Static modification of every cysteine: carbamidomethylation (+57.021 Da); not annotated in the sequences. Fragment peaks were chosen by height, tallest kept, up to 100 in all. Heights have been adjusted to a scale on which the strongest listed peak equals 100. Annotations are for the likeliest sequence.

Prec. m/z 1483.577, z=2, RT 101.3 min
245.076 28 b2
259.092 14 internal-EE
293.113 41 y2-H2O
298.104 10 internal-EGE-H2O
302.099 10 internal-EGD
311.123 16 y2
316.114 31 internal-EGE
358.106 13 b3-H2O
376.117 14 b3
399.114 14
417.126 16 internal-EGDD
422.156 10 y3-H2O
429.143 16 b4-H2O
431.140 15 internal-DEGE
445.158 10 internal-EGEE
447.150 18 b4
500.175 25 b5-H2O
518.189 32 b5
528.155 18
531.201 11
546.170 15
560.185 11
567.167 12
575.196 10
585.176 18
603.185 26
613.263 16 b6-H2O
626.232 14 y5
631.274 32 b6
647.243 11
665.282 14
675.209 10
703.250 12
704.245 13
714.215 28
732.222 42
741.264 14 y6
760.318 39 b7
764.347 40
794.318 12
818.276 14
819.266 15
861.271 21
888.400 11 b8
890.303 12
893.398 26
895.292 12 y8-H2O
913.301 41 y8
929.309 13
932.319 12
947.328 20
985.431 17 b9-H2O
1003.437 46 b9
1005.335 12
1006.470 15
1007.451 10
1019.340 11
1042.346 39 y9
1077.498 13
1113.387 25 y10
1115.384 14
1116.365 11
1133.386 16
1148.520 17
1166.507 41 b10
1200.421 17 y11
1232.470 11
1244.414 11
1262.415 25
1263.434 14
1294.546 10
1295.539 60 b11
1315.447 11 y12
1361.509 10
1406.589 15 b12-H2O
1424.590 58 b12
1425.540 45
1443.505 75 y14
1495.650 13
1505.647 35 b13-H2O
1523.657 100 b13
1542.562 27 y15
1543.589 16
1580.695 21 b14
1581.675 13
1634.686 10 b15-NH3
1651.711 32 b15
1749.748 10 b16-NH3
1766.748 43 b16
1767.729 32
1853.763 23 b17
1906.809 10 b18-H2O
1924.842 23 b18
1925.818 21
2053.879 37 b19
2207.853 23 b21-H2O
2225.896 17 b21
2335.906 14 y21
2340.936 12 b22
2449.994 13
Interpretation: EDMAALEKDYEEVGADSAEGDDEGEEY
Reliability: confident
Mods: none
Calculated monoisotopic mass: 2965.1455 Da
Intensity explained: 62%
Cleavages seen: 21 of 26
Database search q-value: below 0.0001
Residues the ladder does not order: E1-D2, G20-D21, E23-E25, E26-Y27

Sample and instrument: Material from Cricetulus griseus was analysed. Experimental condition: strain: CHO-K1 (monoclonal antibody producing); material: cells; medium: SFM-II; treatment: 37 °C (no shift). Peptides were generated by digestion with trypsin. MS instrument: Orbitrap Eclipse | fragmentation: HCD.